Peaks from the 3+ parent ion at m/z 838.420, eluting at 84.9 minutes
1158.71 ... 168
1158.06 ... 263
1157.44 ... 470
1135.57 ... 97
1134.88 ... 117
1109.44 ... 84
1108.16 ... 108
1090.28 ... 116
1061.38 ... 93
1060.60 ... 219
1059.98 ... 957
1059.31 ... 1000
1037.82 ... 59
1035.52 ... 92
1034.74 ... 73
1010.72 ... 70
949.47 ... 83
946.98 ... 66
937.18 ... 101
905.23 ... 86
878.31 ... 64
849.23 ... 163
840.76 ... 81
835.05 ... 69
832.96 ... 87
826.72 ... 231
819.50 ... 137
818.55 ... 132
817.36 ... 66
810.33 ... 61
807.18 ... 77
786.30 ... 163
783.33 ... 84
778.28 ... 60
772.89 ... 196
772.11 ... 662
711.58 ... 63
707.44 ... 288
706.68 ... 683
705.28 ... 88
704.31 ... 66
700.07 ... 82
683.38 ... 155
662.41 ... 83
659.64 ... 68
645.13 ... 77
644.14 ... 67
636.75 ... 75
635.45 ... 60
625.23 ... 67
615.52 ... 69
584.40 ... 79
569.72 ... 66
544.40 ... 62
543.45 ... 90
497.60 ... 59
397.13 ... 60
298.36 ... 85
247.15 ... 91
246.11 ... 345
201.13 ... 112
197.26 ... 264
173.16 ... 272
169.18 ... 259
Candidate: SLPVPETFRSELAHMLAESGDAR, very high
Calculated monoisotopic mass: 2512.2380 Da | Backbone bonds with an ion: 6 of 22 | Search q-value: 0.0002 | Species: Methylorubrum extorquens | Neutral mass: 2512.238 Da | Order not fixed by the main ion series: S1-L2, P3-V4, P5-H14, A17-D21, A22-R23
What each peak is:
173.16: a2
201.13: b2
246.11: y2
397.13: b4
705.28: y7
706.68: y19^3
772.11: y21^3
783.33: b14^2
818.55: y8
905.23: b16^2
937.18: y17-H2O^2
949.47: y9
1059.31: y19^2
1134.88: b21^2
1157.44: y11 or y21^2

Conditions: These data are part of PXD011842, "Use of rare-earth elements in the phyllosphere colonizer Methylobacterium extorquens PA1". Organism of origin: Methylorubrum extorquens PA1. Enzymatic digestion was performed using trypsin. The fragmentation method was HCD, and the measurements were made on Orbitrap Fusion. MS2 resolution: low (0.5 m/z tolerance).